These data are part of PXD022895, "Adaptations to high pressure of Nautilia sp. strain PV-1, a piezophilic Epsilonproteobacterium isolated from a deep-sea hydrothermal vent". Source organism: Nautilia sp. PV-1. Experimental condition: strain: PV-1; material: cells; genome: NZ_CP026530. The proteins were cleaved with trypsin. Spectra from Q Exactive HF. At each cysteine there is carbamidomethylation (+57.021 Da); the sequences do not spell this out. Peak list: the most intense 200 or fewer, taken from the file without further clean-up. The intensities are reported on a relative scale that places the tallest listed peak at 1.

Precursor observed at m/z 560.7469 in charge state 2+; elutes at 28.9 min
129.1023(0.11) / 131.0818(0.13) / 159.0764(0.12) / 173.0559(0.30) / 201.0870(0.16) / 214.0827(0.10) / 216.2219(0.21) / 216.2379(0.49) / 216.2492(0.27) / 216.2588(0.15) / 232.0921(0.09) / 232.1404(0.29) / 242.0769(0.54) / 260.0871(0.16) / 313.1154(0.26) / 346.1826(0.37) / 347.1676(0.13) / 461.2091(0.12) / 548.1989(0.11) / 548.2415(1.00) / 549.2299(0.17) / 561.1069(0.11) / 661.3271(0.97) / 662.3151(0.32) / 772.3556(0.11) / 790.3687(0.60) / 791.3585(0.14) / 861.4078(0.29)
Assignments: 131.0818 -> internal SA-CO, 159.0764 -> internal SA, 173.0559 -> b2, 201.0870 -> internal AE, 232.0921 -> a3, 232.1404 -> y2, 242.0769 -> b3-H2O, 260.0871 -> b3, 313.1154 -> b4-H2O, 346.1826 -> y3, 461.2091 -> y4, 548.2415 -> y5, 661.3271 -> y6, 772.3556 -> y7-H2O, 790.3687 -> y7, 861.4078 -> y8
Top hit: DGSAEISDNGR, 0.99
Elemental formula: C42H69N15O21
Calculated monoisotopic mass: 1119.4792 Da
Mass error: +0.0 ppm
Share of listed intensity explained: 71%
Cleavages seen: 8 of 10
From protein: DNA gyrase subunit B (gyrB, B9L737)
Position in protein: 64-74
Observed mass: 1119.479 Da
Stretches of unproven order: D1-G2, G10-R11